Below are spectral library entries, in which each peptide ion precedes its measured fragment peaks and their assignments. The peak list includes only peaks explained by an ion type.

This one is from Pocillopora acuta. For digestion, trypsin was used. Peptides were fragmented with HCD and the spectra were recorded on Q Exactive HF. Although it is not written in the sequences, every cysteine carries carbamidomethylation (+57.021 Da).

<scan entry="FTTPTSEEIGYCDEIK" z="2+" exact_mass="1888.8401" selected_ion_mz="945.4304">
<mzs>130.087 136.076 147.113 171.113 199.108 221.128 231.113 249.123 260.197 332.160 544.223 657.304 664.294 770.845 812.361 821.373 827.361 884.381 997.466 1108.508 1126.507 1255.546 1342.581 1443.635 1540.687</mzs>
<intensities>13 27 29 20 22 15 57 12 15 34 25 12 28 45 33 17 18 100 50 11 35 25 50 27 67</intensities>
<assignment>"y(1)-17" "imm. Y" "y(1)" "internal IG" "internal TP" "a(2)" "b(2)-18" "b(2)" "y(2)" "b(3)-18" "internal PTSEE" "internal PTSEEI" "y(5)" "y(13)^2+" "y(14)-18^2+" "y(14)^2+" "y(6)" "y(7)" "y(8)" "y(9)-18" "y(9)" "y(10)" "y(11)" "y(12)" "y(13)"</assignment>
</scan>
Match confidence: 99%